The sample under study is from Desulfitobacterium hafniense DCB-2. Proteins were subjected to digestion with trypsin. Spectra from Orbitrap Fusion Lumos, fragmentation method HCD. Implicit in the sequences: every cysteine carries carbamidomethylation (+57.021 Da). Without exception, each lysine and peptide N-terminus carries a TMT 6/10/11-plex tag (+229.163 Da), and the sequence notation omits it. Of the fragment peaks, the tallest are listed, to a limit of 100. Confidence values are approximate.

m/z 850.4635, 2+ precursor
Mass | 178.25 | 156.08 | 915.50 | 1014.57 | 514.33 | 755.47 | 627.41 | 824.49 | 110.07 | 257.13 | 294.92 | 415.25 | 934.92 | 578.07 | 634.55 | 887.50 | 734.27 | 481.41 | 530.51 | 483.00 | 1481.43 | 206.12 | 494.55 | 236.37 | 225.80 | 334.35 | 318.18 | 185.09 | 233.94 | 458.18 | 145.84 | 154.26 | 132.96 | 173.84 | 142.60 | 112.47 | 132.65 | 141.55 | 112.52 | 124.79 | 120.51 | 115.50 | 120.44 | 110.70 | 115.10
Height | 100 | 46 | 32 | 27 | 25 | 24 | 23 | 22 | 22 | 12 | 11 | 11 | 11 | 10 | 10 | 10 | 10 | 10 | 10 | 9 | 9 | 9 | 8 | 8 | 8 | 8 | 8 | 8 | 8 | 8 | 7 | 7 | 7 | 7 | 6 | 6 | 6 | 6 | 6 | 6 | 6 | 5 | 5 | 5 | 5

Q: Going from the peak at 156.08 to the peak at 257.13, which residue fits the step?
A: Measured gap 101.05 versus residue mass 101.05: a match to threonine (T).

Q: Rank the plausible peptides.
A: QGVIQCVLNTTTH (99%)

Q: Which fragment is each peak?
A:
ion	m/z
immonium H	110.07
y1	156.08
y2	257.13
b2	415.25
b3	514.33
b4	627.41
b5	755.47
a6	887.50
b6	915.50
b7	1014.57